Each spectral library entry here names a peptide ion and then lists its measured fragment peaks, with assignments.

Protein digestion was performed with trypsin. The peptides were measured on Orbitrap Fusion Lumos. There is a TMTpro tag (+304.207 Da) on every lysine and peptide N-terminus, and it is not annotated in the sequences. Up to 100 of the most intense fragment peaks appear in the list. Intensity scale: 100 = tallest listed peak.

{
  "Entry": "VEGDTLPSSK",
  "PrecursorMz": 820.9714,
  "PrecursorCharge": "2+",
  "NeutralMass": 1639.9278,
  "msms": [[204.126, 2], [226.816, 25], [226.832, 11], [230.170, 13], [233.181, 9], [258.863, 4], [266.483, 2], [302.796, 2], [305.214, 20, "whole tag"], [323.225, 3], [376.289, 10, "a1"], [388.291, 3], [392.160, 3], [404.283, 34, "b1"], [406.261, 3], [451.320, 23, "y1"], [477.058, 3], [505.334, 3, "a2"], [531.315, 3], [533.326, 17, "b2"], [538.353, 16, "y2"], [561.301, 6], [567.318, 4], [625.385, 9, "y3"], [705.376, 32, "b4"], [722.437, 100, "y4"], [729.187, 3], [745.384, 4], [762.400, 4], [788.412, 6, "b5-18"], [799.464, 4], [806.420, 30, "b5"], [812.474, 16], [835.521, 9, "y5"], [836.526, 12], [891.510, 9, "a6"], [892.514, 13], [901.499, 8, "b6-18"], [902.494, 14], [919.505, 36, "b6"], [920.509, 40, "b6 M+1"], [936.573, 13, "y6"], [1051.589, 3, "y7"], [1052.590, 4, "y7 M+1"], [1103.590, 4, "b8"], [1104.591, 4, "b8 M+1"], [1108.623, 6, "y8"], [1109.627, 11], [1155.965, 4], [1220.675, 3], [1237.662, 6, "y9"], [1238.664, 11], [1331.693, 3], [1337.731, 6], [1377.083, 3], [1409.769, 5], [1462.796, 6], [1468.794, 5], [1479.801, 12], [1480.807, 53], [1484.818, 19], [1485.823, 21], [1486.819, 40]]
}
Posterior probability: 0.99

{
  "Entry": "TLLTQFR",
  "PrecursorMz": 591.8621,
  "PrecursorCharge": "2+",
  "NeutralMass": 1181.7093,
  "msms": [[175.119, 13, "y1"], [226.822, 12], [230.114, 3], [230.170, 4], [231.112, 1], [233.180, 1], [246.123, 1], [262.155, 1], [305.160, 8, "y2-17"], [305.214, 2, "whole tag"], [322.187, 4, "y2"], [325.187, 1], [358.237, 5], [366.751, 1], [367.242, 2], [369.191, 1], [372.202, 1], [377.182, 1, "internal-TQF"], [406.262, 9, "b1"], [415.207, 3], [416.193, 2], [433.220, 3, "y3-17"], [450.245, 3, "y3"], [499.230, 1], [501.336, 1, "b2-18"], [517.243, 2], [519.346, 15, "b2"], [534.266, 3, "y4-17"], [551.293, 4, "y4"], [565.830, 1], [569.849, 6], [582.856, 4, "precursor-18(2+)"], [604.436, 2, "a3"], [632.430, 16, "b3"], [647.349, 2, "y5-17"], [664.376, 5, "y5"], [689.448, 2], [695.355, 2], [715.467, 5, "b4-18"], [733.478, 10, "b4"], [745.393, 1], [750.503, 2], [760.431, 1, "y6-17"], [765.424, 1], [777.463, 6, "y6"], [782.438, 1], [833.542, 1, "a5"], [843.526, 3, "b5-18"], [861.537, 8, "b5"], [878.507, 3], [935.533, 1], [950.545, 6], [953.551, 7], [961.535, 1], [966.547, 1], [977.559, 5], [978.551, 3], [981.562, 2], [983.567, 5], [1004.555, 12], [1010.571, 9], [1021.579, 100], [1025.586, 51], [1027.596, 74], [1056.594, 9]]
}
Posterior probability: 0.99

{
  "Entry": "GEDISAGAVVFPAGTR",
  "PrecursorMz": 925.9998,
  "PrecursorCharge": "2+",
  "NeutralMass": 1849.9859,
  "msms": [[220.359, 8], [226.821, 100], [226.833, 9], [233.177, 9], [243.420, 10], [312.557, 8], [359.079, 7], [451.322, 10], [484.249, 10, "y5-17"], [491.276, 9, "b2"], [501.276, 22, "y5"], [588.144, 9], [588.226, 7], [606.306, 42, "b3"], [631.320, 10, "y6-17"], [719.388, 19, "b4"], [745.457, 17], [806.415, 10, "b5"], [820.930, 7], [916.987, 13, "precursor-18(2+)"], [956.538, 8, "y10-18"], [974.536, 15, "y10"], [1005.510, 21, "b8"], [1045.574, 11, "y11"], [1104.584, 16, "b9"], [1132.604, 31, "y12"], [1245.687, 49, "y13"], [1350.723, 9, "b11"], [1360.704, 9, "y14"], [1420.623, 8], [1471.750, 9, "y15-18"], [1489.749, 11, "y15"], [1678.833, 10], [1689.847, 76], [1693.852, 76], [1695.877, 50], [1721.843, 9]]
}
Posterior probability: 0.99

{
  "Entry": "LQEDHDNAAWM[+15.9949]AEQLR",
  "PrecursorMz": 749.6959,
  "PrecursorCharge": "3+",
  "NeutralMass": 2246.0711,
  "msms": [[222.578, 13], [226.813, 78], [226.829, 98], [243.420, 14], [256.423, 15], [283.202, 13], [355.559, 17], [359.080, 14], [401.409, 14], [416.262, 16, "y3"], [418.299, 20, "b1"], [451.319, 32], [485.767, 25], [513.255, 14], [521.760, 91, "b6(2+)"], [553.195, 14], [564.780, 29], [569.774, 24, "b7-18(2+)"], [578.779, 82, "b7(2+)"], [605.293, 16, "b8-18(2+)"], [614.298, 100, "b8(2+)"], [616.340, 28, "y5"], [649.817, 49, "b9(2+)"], [675.395, 19, "b3"], [684.095, 15], [684.339, 14], [699.378, 34, "y6-64"], [722.690, 25], [728.375, 16], [744.024, 17, "precursor-17(3+)"], [759.934, 14], [790.426, 61, "b4"], [839.478, 17], [885.459, 53, "y7-64"], [949.452, 19, "y7"], [956.494, 66, "y8-64"], [1020.495, 19, "y8"], [1027.532, 17, "y9-64"], [1141.563, 21], [1155.929, 17], [1227.574, 16], [1256.596, 35, "y11-64"], [1336.654, 21], [1337.632, 22], [1341.631, 21], [1342.681, 18], [1344.678, 16]]
}
Posterior probability: 0.99

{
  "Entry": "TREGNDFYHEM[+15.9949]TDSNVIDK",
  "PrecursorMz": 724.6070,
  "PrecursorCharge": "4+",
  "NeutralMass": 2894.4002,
  "msms": [[110.071, 12, "H immonium"], [226.811, 16], [226.827, 52], [230.170, 8], [233.180, 4], [253.094, 3], [305.215, 7, "whole tag"], [346.454, 3], [349.394, 3], [388.287, 7], [451.320, 45, "y1"], [466.236, 5], [475.568, 8, "b9(3+)"], [475.901, 8, "b9(3+) M+1"], [477.040, 3], [489.252, 28, "b6(2+)"], [518.581, 20, "b10(3+)"], [562.787, 13, "b7(2+)"], [566.346, 100, "y2"], [567.592, 30, "b11(3+)"], [595.271, 10], [595.606, 13], [618.284, 18], [639.618, 39, "b13(3+)"], [644.317, 46, "b8(2+)"], [662.624, 17], [679.316, 17], [679.431, 78, "y3"], [685.637, 15], [700.637, 17], [700.971, 29], [706.642, 33, "b15(3+)"], [712.846, 28, "b9(2+)"], [777.367, 33, "b10(2+)"], [818.886, 5], [850.885, 5, "b11(2+)"], [862.793, 4], [926.923, 9], [959.432, 6], [977.500, 8, "b6"], [993.937, 6], [1019.451, 5], [1027.461, 11], [1051.458, 7], [1059.458, 10, "b15(2+)"], [1124.562, 4, "b7"], [1155.905, 4], [1187.214, 4], [1287.649, 8], [1864.005, 4], [2324.261, 3], [2340.737, 6], [2687.323, 4]]
}
Posterior probability: 0.99